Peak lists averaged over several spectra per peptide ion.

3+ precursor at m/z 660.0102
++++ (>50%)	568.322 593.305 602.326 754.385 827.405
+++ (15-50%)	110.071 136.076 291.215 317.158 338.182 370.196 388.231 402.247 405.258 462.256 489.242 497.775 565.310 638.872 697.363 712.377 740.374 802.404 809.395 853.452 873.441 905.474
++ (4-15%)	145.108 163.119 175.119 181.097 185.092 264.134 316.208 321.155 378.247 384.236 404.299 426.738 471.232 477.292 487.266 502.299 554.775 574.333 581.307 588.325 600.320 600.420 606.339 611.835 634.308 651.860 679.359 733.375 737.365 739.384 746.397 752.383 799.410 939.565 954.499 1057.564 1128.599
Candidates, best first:
1. [+144.1021]-NGLYFSPTTVGEYNK[+144.1021] (confidence 0.99)
Elemental formula: C85[13C]6H136N20[15N]2O27
Theoretical neutral mass: 1977.0087 Da
Intensity explained: 34%
Backbone bonds with an ion: 8 of 14
Residues the ladder does not order: N1-F5, S6-T8
Explained peaks: y1 291.215; y2 405.258; y3 568.322; y4 697.363; y5 754.385; y6 853.452; y7 954.499; b5 739.384; y2-NH3 388.231; y4-H2O 679.359; y5-NH3 737.365; b6-NH3 809.395; Y immonium 136.076; whole tag 145.108

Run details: Sample origin: Plasmodium falciparum. Fragmentation: HCD.